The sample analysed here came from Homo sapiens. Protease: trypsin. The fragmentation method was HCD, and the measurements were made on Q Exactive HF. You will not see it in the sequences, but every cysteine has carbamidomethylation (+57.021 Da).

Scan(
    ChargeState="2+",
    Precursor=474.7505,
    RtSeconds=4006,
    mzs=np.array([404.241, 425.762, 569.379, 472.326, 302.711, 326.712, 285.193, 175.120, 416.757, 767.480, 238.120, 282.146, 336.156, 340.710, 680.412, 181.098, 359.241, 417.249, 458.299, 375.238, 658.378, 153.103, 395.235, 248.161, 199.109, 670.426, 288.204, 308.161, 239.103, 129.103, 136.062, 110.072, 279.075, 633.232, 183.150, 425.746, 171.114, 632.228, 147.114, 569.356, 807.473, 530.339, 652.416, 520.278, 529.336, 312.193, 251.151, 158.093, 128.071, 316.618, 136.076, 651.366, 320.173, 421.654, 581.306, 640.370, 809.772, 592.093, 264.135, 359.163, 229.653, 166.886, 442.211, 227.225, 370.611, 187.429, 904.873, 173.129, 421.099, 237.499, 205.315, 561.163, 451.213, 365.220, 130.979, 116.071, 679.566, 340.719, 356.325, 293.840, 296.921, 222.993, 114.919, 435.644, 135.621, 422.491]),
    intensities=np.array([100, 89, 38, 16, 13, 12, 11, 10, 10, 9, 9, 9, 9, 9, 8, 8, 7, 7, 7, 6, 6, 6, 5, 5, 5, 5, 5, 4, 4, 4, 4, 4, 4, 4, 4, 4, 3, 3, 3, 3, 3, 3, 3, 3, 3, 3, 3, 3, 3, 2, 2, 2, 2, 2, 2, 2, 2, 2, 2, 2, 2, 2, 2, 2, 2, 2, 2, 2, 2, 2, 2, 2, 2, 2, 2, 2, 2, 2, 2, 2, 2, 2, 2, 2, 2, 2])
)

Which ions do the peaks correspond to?
y1-NH3 at 158.093, PT-CO internal at 171.114, y1 at 175.120, b2-H3PO4 at 181.098, PT internal at 199.109, b2 at 279.075, b3-H3PO4 at 282.146, y5++ at 285.193, y2 at 288.204, TPL internal at 312.193, y6-H2O++ at 326.712, y3 at 359.241, y7-H2O++ at 375.238, precursor-H3PO4++ at 425.762, y4 at 472.326, y5 at 569.379, y6-H2O at 652.416, y6 at 670.426, y7 at 767.480

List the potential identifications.
T[Phospho]PTPLALR, probability 0.95